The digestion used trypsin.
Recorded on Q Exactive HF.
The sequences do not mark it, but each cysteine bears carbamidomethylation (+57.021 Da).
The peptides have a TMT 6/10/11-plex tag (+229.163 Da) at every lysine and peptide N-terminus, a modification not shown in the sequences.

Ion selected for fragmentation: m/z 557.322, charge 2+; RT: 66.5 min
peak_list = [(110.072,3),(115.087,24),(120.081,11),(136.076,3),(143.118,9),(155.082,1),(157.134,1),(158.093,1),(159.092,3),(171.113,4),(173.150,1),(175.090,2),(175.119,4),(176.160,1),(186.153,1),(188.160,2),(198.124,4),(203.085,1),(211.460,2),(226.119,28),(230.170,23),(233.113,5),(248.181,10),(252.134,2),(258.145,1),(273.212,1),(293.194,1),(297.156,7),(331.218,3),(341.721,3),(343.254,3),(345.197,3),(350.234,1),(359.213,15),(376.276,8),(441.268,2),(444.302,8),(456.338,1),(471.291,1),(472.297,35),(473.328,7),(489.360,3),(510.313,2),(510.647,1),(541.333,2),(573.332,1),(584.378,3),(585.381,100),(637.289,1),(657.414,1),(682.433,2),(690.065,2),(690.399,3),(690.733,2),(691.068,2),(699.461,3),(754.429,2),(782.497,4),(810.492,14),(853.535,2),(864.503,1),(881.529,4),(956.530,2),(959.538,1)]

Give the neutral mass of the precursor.
Evaluating 2 × (m/z − 1.00728) gives 1112.629 Da.

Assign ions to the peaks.
y2 at 233.113; b1 at 359.213; b2 at 472.297; b3 at 585.381; b4 at 682.433; b5 at 810.492; b6 at 881.529; b6-NH3 at 864.503; a1 at 331.218; a2 at 444.302; a5 at 782.497; a6 at 853.535; internal-AV-CO at 143.118; internal-AV at 171.113; internal-PQ-CO at 198.124; internal-PQ at 226.119; internal-PQA at 297.156; tag ion at 230.170

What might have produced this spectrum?
ELLPQAVD, 0.99

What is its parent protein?
ATPase (Synpcc7942_0260, Q31RM7), residues 817 to 824; number of other genes with the same peptide: 1.

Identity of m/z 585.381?
At m/z 585.381 the ion is b3, which denotes the first 3 residues (ELL), charge 1+.

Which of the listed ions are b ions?
b1, b2, b3, b4, b5 and b6.

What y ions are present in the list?
y2.